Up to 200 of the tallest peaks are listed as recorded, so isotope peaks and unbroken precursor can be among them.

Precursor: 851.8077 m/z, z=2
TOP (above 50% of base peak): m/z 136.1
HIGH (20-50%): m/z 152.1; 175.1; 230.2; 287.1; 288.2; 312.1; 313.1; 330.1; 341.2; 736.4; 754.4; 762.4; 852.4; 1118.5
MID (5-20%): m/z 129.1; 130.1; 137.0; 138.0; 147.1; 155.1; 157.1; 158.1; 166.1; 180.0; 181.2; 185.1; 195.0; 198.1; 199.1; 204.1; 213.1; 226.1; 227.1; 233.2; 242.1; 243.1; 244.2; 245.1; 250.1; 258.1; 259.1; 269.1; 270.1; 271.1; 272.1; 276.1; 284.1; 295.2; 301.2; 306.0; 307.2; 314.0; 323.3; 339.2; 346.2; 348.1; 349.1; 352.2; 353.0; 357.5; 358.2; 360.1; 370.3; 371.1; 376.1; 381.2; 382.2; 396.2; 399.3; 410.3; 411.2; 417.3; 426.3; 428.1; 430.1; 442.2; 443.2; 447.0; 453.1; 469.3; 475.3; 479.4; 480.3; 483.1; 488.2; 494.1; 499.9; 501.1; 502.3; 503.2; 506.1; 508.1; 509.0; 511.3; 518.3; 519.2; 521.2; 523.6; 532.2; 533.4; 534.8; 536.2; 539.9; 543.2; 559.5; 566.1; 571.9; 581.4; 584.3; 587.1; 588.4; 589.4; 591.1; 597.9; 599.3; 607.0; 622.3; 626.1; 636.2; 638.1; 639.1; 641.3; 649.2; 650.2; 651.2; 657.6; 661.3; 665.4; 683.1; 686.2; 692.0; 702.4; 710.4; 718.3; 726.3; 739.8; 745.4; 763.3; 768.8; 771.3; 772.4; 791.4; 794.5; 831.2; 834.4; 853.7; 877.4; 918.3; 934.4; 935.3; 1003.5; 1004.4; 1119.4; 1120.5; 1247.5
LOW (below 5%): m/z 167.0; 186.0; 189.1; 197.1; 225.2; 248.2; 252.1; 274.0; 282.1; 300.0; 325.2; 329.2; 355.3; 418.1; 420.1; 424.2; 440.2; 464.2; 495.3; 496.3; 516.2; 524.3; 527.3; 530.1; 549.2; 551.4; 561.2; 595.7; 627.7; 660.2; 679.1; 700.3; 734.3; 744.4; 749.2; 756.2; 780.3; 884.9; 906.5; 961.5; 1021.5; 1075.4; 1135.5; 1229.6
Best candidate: DNGAEDS(+79.97)GDTEDELR (prob. 99%)
Modifications: phosphorylation on S7; Mass error: +0.3 ppm; Bonds covered: 11 of 14; From protein: DNA repair protein XRCC1 (Xrcc1, Q60596); Location: 478-492; Species: Mus musculus; Precursor neutral mass: 1701.601 Da
Fragment matches: 288.2 = y2, 762.4 = y6, 330.1 = a4, 175.1 = y1, 287.1 = b3, 1118.5 = y10-98, 230.2 = b2, 341.2 = b4-17, 661.3 = y5, 1003.5 = y9-98, 417.3 = y3, 532.2 = y4, 934.4 = y8, 270.1 = b3-17, 1119.4 = y10-98 13C, 1247.5 = y11-98, 213.1 = b2-17, 763.3 = y6 13C, 259.1 = a3, 399.3 = y3-18, 269.1 = b3-18, 877.4 = y7, 358.2 = b4, 1004.4 = y9-98 13C, 584.3 = b6-18, 935.3 = y8 13C, 418.1 = y3 13C, 744.4 = y6-18

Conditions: The analysed material came from Mus musculus. Instrument of acquisition: Orbitrap Fusion Lumos. Fragment m/z values are accurate only to about 0.5.